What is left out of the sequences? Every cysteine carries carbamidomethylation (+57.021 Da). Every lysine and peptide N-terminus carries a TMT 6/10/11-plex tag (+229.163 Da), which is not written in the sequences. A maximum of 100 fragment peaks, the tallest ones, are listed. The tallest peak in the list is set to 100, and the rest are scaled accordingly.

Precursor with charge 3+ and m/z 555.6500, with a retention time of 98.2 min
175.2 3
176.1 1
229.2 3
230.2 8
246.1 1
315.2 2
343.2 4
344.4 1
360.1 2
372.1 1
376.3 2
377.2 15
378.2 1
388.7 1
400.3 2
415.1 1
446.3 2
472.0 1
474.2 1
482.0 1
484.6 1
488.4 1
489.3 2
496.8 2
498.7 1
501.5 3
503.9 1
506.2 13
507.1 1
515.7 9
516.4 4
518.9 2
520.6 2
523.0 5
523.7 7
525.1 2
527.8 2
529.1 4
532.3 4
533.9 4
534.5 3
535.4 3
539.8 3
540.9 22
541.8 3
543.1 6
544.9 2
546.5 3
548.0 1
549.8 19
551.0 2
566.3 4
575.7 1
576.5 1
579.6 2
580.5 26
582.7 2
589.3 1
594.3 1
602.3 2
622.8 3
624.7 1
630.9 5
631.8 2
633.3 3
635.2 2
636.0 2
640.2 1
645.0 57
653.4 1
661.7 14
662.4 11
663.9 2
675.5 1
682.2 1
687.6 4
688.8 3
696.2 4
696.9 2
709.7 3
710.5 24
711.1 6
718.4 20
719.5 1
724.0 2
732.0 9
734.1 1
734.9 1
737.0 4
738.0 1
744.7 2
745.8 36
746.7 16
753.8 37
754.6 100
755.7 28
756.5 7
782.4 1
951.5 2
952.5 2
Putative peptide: LGTTAKEEMAR - 0.99
Modifications: only the fixed ones
Elemental formula: C65[13C]8H127N17[15N]2O22S
Error: -3.1 ppm
Share of listed intensity explained: 36%
Backbone bonds with an ion: 9 of 10
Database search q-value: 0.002
Taxon: Rattus norvegicus
Termini: one end was not made by the enzyme
Order taken from the database: A5-K6
Fragment ions: 645.0 [b8^2] | 745.8 [b10^2] | 580.5 [b7^2] | 710.5 [b9^2] | 549.8 [precursor-H2O^3] | 377.2 [y3] | 661.7 [y10^2] | 506.2 [y4] | 515.7 [b6^2] | 343.2 [b1] | 532.3 [y7^2] | 229.2 [y2-NH3] | 175.2 [y1] | 633.3 [y9^2] | 501.5 [b3] | 315.2 [a1] | 602.3 [b4] | 378.2 [y3 isotope] | 507.1 [y4 isotope]

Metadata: The biological source of the sample is Rattus norvegicus. The sample: strain: Han Wistar (RjHan:WI); time: 12 weeks on diet; diet: CDAA and CSAA animals mixed in one TMT plex. Digest: trypsin. Spectra from Orbitrap Fusion Lumos, fragmentation method CID. Expect fragment mass errors of up to 0.5 m/z.